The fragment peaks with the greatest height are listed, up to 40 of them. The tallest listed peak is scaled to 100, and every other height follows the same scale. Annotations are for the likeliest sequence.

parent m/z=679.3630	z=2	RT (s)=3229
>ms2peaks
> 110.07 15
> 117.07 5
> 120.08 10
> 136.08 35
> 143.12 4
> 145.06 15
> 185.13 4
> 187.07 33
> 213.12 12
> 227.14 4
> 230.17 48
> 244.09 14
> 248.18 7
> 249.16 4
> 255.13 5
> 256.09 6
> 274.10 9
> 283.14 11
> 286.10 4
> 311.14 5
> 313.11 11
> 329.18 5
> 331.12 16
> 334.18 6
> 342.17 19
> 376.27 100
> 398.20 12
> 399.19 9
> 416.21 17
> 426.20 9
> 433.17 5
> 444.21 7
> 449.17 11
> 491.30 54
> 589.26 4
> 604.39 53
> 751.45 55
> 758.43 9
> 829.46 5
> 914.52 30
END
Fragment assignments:
117.07,a2
120.08,Imm-F
136.08,Imm-Y
145.06,b2
187.07,int GE
230.17,cleaved tag
244.09,int GEG
256.09,b3-H2O
274.10,b3
283.14,int YF-CO
311.14,int YF
313.11,b4-H2O
331.12,b4
334.18,int GLY
376.27,y1
416.21,a5
426.20,b5-H2O
444.21,b5
491.30,y2
589.26,b6-H2O
604.39,y3
751.45,y4
914.52,y5
Peptide candidates:
* SGEGLYFIDK(+229.16) [0.99]
Calculated monoisotopic mass: 1356.7128 Da; Precursor mass error: -1.0 ppm; Precursor neutral mass: 1356.711 Da

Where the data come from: Protease used: trypsin.